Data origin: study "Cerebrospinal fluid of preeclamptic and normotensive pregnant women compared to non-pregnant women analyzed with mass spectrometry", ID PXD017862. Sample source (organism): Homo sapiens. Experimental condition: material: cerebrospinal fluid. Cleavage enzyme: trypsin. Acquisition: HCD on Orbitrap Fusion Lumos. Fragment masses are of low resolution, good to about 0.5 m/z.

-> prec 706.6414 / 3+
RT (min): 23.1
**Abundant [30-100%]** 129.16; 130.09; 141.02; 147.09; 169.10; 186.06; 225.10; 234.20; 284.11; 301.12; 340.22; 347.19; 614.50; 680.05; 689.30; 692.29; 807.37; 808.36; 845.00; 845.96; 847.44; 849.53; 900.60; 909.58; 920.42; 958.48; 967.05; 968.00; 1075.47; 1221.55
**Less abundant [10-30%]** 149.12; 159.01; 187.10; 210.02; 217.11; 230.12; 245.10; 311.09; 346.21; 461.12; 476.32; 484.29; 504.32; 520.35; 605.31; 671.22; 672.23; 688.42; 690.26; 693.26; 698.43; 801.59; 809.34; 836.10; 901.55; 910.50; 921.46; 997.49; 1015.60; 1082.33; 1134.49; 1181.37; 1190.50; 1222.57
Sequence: ANDESNEHSDVIDSQ[Deamidated]ELSK - secure
Molecular formula: C84H132N24O40
Calculated mass: 2116.9033 Da
Matched intensity: 51%
Protein: Osteopontin (SPP1, P10451)
Location: 250-268
Species: Homo sapiens
Neutral mass: 2116.902 Da
What each peak is:
147.09,y1
234.20,y2
347.19,y3
476.32,y4
605.31,y5
692.29,y6
807.37,y7
920.42,y8
1134.49,y10
1221.55,y11
680.05,y12^2
801.59,y14^2
845.00,y15^2
909.58,y16^2
967.05,y17^2
186.06,b2
301.12,b3
129.16,y1-H2O
217.11,y2-NH3
836.10,y15-H2O^2
284.11,b3-NH3
1082.33,b10-NH3
1181.37,b11-NH3
693.26,y6 isotope
808.36,y7 isotope
921.46,y8 isotope
1222.57,y11 isotope